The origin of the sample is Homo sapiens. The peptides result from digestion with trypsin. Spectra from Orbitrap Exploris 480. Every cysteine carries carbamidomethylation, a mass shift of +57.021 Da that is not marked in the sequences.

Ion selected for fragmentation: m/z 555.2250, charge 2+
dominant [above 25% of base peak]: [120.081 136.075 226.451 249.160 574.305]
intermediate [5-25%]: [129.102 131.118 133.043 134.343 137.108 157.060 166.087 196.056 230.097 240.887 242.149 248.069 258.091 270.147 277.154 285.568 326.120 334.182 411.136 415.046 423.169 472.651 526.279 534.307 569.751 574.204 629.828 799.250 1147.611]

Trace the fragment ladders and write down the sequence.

In neutral form, the 2+ precursor at m/z 555.2250 has a mass of 1108.435 Da.

y series (read from the C-terminus; start 19.018, water plus a proton):
y1 166.087: +147.069 = F
y2 326.120: +160.033 = C(+57.02)
y3 423.169: +97.049 = P
From: last y ion; to: whole peptide (MH+); difference: 686.27 = a gap, not read here

The b series is read from the N-terminus and starts from a proton (1.007):
b2 248.069: +247.062 = a gap that could be C(+57.02) + S
b3 411.136: +163.067 = Y
b4 574.204: +163.068 = Y

Across the two ladders, b 574.204 to the complement of y 423.169: 113.08 = L/I

These steps get as far as [247.062]YYLPCF, leaving the gaps open. L is written for L/I.

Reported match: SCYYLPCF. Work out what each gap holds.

The gap of 247.062 is SC[Carbamidomethyl], calculated 247.063.
Total: 1108.436 Da calculated, 1108.435 Da from the precursor.

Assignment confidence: almost certain, 99%
Annotated peaks: 120.08 (immonium F) | 133.04 (immonium C(cam)) | 136.08 (immonium Y) | 166.09 (y1) | 248.07 (b2) | 326.12 (y2) | 411.14 (b3) | 423.17 (y3) | 574.20 (b4)